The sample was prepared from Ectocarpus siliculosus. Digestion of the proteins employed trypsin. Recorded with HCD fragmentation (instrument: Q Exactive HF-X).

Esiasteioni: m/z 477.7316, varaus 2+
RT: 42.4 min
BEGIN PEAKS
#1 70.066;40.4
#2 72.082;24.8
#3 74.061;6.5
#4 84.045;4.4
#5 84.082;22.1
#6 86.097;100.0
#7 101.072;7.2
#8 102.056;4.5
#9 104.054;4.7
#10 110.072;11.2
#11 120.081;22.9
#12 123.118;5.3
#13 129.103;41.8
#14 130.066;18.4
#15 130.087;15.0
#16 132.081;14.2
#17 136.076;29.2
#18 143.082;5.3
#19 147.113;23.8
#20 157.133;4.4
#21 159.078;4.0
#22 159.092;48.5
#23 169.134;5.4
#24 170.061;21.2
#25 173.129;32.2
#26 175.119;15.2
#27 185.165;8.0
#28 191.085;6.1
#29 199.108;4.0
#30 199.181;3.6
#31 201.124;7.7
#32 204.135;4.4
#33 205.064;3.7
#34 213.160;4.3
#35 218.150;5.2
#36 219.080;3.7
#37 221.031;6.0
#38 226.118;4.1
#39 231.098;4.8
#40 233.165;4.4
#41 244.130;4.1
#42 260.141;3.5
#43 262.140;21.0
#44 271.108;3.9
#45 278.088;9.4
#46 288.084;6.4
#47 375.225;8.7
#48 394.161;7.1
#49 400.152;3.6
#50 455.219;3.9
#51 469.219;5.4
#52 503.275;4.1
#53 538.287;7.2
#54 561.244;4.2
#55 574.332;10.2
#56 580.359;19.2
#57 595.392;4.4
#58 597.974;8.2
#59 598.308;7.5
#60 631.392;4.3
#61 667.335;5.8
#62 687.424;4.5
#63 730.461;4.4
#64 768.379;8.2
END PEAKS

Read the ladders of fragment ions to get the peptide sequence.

The precursor's neutral mass is 953.449 Da, given m/z 477.7316 and charge 2+.

The y ladder begins at 19.018 (water plus a proton) and is read from the C-terminus:
y1 147.113: +128.095 = K
y2 262.140: +115.027 = D
y3 375.225: +113.085 = L/I
y4 538.287: +163.062 = Y
y5 667.335: +129.048 = E
y6 768.379: +101.044 = T
Delta (MH+ - last y): 186.08 = W

This spectrum was matched to WTEYIDK, which has a computed mass of 953.449 Da. Note that the steps do not separate L from I.

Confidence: secure, 99%
Peak labels:
ion	m/z
y1	147.113
y2	262.140
y3	375.225
y4	538.287
y5	667.335
y6	768.379
y1-H2O	129.103
y1-NH3	130.087
y2-H2O	244.130
a2	260.141
parent-NH3^2+	469.219
TEY internal	394.161
immonium T	74.061
immonium E-H2O	84.045
immonium K-NH3	84.082
immonium L/I	86.097
immonium E	102.056
immonium Y	136.076
immonium W	159.092